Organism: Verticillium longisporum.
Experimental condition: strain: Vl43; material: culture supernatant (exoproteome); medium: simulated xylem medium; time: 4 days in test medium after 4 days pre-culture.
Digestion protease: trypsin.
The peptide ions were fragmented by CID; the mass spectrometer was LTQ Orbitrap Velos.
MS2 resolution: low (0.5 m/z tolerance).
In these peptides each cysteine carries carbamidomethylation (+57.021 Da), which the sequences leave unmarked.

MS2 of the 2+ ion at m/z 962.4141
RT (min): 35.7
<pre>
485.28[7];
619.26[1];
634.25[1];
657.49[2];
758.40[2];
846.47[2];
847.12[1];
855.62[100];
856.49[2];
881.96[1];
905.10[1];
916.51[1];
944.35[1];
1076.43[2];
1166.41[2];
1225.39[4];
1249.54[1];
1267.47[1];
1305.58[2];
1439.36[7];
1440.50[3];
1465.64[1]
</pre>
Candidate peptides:
1. DVPFCGGDCSATGDPQLK 0.99
Modifications: only the fixed ones
Elemental formula: C79H122N22O30S2
Precursor error: -0.1 ppm
Matched intensity: 89%
Bond coverage: 5 of 17
Observed mass: 1922.814 Da
Residues whose order the peaks leave open: D1-V2, P3-C5, G6-A11, G13-D14, P15-K18
Fragment ions: 485.28 (y4) | 619.26 (b5) | 657.49 (y6) | 758.40 (y7) | 846.47 (y16-H2O++) | 855.62 (y16++) | 1166.41 (b11) | 1267.47 (b12) | 1305.58 (y13) | 1439.36 (b14) | 1440.50 (b14 isotope)